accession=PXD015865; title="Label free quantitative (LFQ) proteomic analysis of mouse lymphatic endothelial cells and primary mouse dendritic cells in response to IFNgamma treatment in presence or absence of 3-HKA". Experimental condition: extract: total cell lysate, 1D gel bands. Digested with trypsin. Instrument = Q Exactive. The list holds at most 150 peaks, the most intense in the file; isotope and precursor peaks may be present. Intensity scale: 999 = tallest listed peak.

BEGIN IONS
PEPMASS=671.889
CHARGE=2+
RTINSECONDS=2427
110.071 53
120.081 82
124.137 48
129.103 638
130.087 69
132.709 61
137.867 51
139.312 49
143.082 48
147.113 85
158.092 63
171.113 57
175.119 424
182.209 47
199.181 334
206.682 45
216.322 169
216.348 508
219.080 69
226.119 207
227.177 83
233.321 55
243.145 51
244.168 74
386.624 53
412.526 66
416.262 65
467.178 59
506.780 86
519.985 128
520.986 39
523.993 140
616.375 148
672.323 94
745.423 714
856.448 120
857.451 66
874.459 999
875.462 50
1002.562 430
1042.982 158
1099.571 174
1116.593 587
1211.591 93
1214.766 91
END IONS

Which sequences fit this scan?
1. ILNKEESLLQR [99%]

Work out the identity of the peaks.
- y_1-NH3, 158.092
- y_1, 175.119
- a_2, 199.181
- b_2, 227.177
- internal NK, 243.145
- y_3, 416.262
- y_5, 616.375
- y_6, 745.423
- y_7-H2O, 856.448
- y_7-H2O M+1, 857.451
- y_7, 874.459
- y_7 M+1, 875.462
- y_8, 1002.562
- y_9-NH3, 1099.571
- y_9, 1116.593